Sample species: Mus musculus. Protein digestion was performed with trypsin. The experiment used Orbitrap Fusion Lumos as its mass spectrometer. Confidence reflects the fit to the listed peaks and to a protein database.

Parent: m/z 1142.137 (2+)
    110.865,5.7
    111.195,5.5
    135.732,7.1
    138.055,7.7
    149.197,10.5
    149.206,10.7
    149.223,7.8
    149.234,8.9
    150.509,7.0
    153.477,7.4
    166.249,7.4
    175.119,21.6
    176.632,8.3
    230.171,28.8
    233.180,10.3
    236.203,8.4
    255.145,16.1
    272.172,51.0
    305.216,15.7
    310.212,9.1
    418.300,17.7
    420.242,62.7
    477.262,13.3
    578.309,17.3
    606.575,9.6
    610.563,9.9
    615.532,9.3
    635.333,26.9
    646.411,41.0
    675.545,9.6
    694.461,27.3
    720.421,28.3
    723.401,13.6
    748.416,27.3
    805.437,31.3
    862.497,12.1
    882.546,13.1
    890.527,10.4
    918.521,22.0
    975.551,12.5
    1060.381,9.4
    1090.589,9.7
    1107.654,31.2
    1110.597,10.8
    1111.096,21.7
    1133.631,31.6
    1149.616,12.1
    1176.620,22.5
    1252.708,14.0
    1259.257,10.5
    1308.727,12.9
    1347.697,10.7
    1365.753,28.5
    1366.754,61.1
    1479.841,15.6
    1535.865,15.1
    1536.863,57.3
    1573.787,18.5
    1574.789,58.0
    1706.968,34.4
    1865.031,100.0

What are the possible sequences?
[+304.2071]-DGTGLGLGGGSPGASTPVLLPR, 0.99

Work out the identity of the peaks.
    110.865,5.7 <unknown>
    111.195,5.5 <unknown>
    135.732,7.1 <unknown>
    138.055,7.7 <unknown>
    149.197,10.5 <unknown>
    149.206,10.7 <unknown>
    149.223,7.8 <unknown>
    149.234,8.9 <unknown>
    150.509,7.0 <unknown>
    153.477,7.4 <unknown>
    166.249,7.4 <unknown>
    175.119,21.6 <y_1>
    176.632,8.3 <unknown>
    230.171,28.8 <unknown>
    233.180,10.3 <unknown>
    236.203,8.4 <unknown>
    255.145,16.1 <y_2-NH3>
    272.172,51.0 <y_2>
    305.216,15.7 <intact tag>
    310.212,9.1 <int. PVL>
    418.300,17.7 <unknown>
    420.242,62.7 <b_1>
    477.262,13.3 <b_2>
    578.309,17.3 <b_3>
    606.575,9.6 <unknown>
    610.563,9.9 <unknown>
    615.532,9.3 <unknown>
    635.333,26.9 <b_4>
    646.411,41.0 <unknown>
    675.545,9.6 <unknown>
    694.461,27.3 <y_6>
    720.421,28.3 <a_5>
    723.401,13.6 <unknown>
    748.416,27.3 <b_5>
    805.437,31.3 <b_6>
    862.497,12.1 <unknown>
    882.546,13.1 <y_8>
    890.527,10.4 <a_7>
    918.521,22.0 <b_7>
    975.551,12.5 <b_8>
    1060.381,9.4 <unknown>
    1090.589,9.7 <unknown>
    1107.654,31.2 <y_11>
    1110.597,10.8 <unknown>
    1111.096,21.7 <unknown>
    1133.631,31.6 <p-NH3^2>
    1149.616,12.1 <unknown>
    1176.620,22.5 <b_11>
    1252.708,14.0 <unknown>
    1259.257,10.5 <unknown>
    1308.727,12.9 <y_14>
    1347.697,10.7 <unknown>
    1365.753,28.5 <y_15>
    1366.754,61.1 <unknown>
    1479.841,15.6 <unknown>
    1535.865,15.1 <y_17>
    1536.863,57.3 <unknown>
    1573.787,18.5 <unknown>
    1574.789,58.0 <unknown>
    1706.968,34.4 <unknown>
    1865.031,100.0 <unknown>

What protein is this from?
FHF complex subunit HOOK-interacting protein 1B (Fhip1b, Q3U2I3), residues 890 to 911.